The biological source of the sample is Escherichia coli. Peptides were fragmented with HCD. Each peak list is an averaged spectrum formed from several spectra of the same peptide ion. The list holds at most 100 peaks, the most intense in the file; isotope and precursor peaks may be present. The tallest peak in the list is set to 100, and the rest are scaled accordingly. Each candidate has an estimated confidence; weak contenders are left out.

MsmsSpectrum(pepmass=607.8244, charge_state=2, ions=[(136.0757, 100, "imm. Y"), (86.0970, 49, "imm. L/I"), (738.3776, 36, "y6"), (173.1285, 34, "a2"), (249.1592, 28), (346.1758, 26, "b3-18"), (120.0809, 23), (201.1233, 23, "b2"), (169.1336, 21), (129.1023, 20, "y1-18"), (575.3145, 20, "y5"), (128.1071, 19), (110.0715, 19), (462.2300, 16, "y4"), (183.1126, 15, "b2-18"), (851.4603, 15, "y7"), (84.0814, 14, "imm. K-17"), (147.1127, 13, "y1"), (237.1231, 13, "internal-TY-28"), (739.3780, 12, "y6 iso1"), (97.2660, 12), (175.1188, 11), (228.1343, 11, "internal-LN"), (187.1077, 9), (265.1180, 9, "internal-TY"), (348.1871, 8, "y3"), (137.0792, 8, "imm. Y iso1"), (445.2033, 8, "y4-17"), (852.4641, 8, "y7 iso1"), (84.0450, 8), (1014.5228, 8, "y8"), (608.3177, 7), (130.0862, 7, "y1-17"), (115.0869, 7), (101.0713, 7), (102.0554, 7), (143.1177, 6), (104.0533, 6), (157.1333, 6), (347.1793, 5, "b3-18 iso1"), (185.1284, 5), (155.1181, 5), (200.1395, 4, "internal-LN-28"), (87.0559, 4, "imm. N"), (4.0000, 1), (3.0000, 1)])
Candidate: VTYLYLNNSK - 99%
Modified residues: none
Molecular formula: C56H87N13O17
Theoretical neutral mass: 1213.6343 Da
Share of listed intensity explained: 70%
Bonds covered: 7 of 9
Protein match: Probable D,D-dipeptide-binding periplasmic protein DdpA (ddpA, P76128)
Position in protein: 277-286
Protein's organism: Escherichia coli
Residues the ladder does not order: V1-T2, N8-S9